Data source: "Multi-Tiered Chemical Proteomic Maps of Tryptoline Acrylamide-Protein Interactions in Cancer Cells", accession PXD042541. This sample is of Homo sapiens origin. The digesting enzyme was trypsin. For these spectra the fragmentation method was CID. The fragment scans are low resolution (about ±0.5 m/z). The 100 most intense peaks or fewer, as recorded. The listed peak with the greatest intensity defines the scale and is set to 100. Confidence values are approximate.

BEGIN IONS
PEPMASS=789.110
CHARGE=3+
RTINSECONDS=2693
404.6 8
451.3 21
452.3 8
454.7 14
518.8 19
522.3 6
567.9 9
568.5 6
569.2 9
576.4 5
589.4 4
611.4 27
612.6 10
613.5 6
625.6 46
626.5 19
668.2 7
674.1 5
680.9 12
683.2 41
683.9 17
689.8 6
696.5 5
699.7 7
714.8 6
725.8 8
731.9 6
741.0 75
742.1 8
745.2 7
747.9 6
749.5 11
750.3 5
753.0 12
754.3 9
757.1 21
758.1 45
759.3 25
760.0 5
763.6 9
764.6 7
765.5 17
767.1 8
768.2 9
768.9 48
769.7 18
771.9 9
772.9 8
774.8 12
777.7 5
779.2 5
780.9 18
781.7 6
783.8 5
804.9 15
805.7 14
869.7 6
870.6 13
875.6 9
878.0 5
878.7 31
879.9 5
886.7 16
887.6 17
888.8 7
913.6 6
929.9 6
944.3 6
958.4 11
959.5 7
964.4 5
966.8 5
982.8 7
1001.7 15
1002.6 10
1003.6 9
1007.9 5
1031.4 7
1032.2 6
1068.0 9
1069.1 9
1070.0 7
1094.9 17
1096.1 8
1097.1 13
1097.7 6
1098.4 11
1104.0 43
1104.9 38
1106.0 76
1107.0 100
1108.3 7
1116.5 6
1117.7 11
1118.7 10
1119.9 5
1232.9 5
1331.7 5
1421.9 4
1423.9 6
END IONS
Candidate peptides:
1. [TMTpro]-K[TMTpro]AVQVDDDQFC[Carbamidomethyl]K[TMTpro] [0.99]
Modifications: a TMTpro tag on the N-terminus, a TMTpro tag on K1, carbamidomethylation on C11 and a TMTpro tag on K12 | Calculated mass: 2364.2929 Da | Share of listed intensity explained: 18% | Bond coverage: 8 of 11 | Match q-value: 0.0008 | Protein match: Suppressor of IKBKE 1 (SIKE1, Q9BRV8) | Protein positions: 154-165 | Species: Homo sapiens | Measured neutral mass: 2364.308 Da
Peaks accounted for: 625.6 b6²⁺ | 683.2 b7²⁺ | 611.4 y2 | 451.3 y1 | 886.7 y4 | 804.9 b9²⁺ | 1001.7 y5 | 454.7 b3²⁺ | 958.4 b11²⁺ | 1002.6 y5 M+1 | 567.9 b5²⁺ | 452.3 y1 M+1 | 1116.5 y6 | 878.0 b10²⁺